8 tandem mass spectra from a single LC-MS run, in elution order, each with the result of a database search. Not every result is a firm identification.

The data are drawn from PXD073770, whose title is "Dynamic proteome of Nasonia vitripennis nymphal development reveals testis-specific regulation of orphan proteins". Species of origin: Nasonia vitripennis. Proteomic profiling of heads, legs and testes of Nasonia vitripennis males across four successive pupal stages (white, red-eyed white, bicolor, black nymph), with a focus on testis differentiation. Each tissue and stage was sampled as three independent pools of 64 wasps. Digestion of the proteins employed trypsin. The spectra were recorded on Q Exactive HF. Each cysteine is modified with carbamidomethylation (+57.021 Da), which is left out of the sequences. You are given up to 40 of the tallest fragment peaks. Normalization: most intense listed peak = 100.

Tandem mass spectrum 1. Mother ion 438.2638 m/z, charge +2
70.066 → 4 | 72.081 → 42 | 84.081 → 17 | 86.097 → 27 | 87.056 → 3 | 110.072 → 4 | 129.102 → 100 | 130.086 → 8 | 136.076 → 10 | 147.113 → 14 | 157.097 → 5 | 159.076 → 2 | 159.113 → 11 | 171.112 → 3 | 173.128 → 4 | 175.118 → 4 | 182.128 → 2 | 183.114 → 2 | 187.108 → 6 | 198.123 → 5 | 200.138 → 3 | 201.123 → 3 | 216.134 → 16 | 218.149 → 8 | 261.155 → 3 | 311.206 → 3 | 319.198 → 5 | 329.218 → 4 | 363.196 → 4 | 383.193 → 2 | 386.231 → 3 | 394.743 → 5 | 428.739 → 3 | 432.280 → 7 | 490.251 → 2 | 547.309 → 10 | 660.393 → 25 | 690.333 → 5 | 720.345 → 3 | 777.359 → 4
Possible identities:
1) SKLDITAK 99%
Explained intensity: 68% | Species: Nasonia vitripennis
Peak annotations:
  84.081 immonium K-NH3
  86.097 immonium L/I
  129.102 y1-H2O+
  130.086 y1-NH3+
  147.113 y1+
  198.123 b2-H2O+
  200.138 y2-H2O+
  201.123 y2-NH3+
  216.134 b2+
  218.149 y2+
  311.206 b3-H2O+
  319.198 y3+
  329.218 b3+
  386.231 y7-NH3++
  394.743 y7++
  432.280 y4+
  547.309 y5+
  660.393 y6+

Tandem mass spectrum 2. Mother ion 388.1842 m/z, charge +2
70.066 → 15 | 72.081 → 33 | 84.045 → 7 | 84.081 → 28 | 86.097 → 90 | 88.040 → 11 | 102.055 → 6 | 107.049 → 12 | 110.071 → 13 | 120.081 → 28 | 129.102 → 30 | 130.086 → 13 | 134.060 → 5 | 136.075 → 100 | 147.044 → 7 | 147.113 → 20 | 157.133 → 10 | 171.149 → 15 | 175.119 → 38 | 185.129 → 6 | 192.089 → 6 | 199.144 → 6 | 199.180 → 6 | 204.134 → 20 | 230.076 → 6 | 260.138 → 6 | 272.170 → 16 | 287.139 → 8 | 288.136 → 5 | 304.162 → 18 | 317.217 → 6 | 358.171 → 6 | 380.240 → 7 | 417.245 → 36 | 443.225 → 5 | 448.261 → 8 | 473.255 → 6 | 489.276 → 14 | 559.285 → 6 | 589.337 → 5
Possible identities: none found

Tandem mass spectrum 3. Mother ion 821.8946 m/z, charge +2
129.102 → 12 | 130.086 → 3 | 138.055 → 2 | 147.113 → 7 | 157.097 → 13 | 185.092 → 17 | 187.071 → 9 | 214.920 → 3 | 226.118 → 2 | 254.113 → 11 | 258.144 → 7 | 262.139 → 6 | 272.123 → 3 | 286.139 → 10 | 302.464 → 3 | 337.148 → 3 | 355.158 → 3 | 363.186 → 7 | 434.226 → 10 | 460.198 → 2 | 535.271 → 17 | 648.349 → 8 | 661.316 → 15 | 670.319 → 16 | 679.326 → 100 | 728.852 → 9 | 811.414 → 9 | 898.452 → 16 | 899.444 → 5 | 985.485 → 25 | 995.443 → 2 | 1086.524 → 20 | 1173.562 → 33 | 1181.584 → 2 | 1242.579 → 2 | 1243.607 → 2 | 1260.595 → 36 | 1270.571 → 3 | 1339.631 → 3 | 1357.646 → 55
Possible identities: no peptide assigned

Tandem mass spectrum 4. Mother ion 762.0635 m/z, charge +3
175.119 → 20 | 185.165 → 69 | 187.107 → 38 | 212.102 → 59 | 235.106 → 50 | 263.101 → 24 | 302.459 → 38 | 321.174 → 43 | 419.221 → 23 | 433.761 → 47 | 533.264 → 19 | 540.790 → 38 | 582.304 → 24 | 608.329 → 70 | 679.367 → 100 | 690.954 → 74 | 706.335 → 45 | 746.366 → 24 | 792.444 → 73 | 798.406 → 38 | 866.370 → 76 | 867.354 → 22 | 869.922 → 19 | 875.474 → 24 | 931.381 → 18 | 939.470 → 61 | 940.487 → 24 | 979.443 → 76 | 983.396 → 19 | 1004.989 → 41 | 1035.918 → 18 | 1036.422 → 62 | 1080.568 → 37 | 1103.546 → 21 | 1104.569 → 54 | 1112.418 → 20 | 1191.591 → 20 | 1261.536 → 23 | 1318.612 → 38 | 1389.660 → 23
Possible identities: no confident match

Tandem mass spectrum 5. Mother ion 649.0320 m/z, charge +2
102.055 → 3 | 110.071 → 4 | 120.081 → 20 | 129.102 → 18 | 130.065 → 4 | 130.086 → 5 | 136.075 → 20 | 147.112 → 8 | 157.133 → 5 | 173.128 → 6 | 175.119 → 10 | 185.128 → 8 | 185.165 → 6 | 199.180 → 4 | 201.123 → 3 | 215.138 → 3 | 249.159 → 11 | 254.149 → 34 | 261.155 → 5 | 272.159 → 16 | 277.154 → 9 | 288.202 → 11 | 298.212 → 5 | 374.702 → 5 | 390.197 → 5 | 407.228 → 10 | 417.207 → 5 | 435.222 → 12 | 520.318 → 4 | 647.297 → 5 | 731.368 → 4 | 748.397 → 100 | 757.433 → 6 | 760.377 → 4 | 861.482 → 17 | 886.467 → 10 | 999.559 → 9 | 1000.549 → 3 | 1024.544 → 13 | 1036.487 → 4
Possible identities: unknown
Some peaks fit a peptide that may have been co-isolated: GTLYIPYAEIR [z=2] - y1+ 175.119, b3+ 272.159, y2+ 288.202, b4+ 435.222, y6+ 748.397, y7+ 861.482, y8+ 1024.544

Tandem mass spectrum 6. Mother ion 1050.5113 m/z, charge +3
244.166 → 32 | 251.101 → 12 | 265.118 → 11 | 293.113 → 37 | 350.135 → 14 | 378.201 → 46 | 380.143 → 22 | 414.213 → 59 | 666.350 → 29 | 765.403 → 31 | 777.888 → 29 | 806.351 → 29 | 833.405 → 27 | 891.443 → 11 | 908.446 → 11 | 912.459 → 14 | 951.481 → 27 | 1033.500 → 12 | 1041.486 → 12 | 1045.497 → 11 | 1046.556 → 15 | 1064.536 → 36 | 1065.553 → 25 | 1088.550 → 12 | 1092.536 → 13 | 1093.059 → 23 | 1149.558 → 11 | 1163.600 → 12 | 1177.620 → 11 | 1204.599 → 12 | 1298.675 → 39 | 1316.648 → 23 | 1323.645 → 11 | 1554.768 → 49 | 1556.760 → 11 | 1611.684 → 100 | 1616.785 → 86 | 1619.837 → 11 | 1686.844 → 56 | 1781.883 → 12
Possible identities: unassigned

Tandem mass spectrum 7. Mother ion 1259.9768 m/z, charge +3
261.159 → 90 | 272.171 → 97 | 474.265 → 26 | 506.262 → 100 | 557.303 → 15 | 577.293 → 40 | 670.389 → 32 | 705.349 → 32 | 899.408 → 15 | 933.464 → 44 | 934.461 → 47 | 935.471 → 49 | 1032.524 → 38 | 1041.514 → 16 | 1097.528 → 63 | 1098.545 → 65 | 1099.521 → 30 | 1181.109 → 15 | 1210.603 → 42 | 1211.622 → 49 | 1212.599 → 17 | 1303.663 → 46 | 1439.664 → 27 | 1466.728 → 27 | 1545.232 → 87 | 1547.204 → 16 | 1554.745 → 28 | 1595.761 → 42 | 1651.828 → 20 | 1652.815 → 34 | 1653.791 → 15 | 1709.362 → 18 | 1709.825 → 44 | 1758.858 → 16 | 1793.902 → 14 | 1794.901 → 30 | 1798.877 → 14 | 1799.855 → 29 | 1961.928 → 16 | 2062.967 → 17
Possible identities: none found

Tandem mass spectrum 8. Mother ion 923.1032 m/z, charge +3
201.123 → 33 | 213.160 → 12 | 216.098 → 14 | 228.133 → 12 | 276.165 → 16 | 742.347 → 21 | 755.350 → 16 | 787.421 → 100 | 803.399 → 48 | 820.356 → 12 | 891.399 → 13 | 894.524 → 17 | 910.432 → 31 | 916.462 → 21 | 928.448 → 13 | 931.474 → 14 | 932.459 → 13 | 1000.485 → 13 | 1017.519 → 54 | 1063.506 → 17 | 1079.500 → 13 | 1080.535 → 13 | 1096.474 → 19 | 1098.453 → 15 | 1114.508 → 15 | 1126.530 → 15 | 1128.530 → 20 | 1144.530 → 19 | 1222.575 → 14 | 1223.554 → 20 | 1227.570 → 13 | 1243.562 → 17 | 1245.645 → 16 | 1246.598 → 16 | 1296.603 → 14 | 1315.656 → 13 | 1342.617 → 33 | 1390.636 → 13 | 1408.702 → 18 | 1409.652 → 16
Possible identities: unknown